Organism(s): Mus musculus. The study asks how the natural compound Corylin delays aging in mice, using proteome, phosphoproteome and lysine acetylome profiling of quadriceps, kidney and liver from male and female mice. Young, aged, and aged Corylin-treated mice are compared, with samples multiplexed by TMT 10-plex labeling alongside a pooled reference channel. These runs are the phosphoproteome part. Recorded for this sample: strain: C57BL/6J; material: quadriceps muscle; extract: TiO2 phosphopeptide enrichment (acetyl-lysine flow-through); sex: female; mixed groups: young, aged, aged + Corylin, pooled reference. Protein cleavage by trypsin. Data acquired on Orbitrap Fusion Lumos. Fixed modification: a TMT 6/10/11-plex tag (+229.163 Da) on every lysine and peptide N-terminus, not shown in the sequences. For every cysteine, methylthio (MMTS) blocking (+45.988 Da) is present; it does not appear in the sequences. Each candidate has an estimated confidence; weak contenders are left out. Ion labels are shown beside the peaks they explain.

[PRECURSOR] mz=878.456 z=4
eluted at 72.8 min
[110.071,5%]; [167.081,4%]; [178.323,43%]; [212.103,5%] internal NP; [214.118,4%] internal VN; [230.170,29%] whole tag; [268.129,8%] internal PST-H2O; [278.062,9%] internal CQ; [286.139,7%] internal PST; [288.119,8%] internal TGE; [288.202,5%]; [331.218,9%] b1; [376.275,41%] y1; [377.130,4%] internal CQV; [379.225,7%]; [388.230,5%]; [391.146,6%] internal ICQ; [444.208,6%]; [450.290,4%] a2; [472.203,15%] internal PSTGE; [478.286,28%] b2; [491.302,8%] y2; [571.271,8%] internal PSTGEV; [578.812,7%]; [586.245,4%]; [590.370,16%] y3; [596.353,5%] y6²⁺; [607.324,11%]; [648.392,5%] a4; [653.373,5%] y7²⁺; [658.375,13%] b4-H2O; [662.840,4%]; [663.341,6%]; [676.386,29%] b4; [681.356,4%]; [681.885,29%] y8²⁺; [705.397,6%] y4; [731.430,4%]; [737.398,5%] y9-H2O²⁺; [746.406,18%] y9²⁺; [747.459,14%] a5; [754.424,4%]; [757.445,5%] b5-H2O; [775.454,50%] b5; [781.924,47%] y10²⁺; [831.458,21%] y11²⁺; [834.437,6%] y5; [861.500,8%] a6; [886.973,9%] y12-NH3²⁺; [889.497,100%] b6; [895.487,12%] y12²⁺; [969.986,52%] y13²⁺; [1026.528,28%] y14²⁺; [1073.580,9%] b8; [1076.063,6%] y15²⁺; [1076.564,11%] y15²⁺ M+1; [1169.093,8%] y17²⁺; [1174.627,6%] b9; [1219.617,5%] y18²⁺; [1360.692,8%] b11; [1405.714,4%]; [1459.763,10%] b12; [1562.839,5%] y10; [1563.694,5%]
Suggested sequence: TFPTVNPSTGEVICQVAEGNKEDVDK (confidence 0.99)
Formula: C143[13C]12H251N34[15N]3O50S2; Calculated mass: 3509.7991 Da; Matched intensity: 85%; Bonds covered: 22 of 25; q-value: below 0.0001; Measured neutral mass: 3509.795 Da; Order not shown by the fragments: P3-T4, P7-S8, G10-E11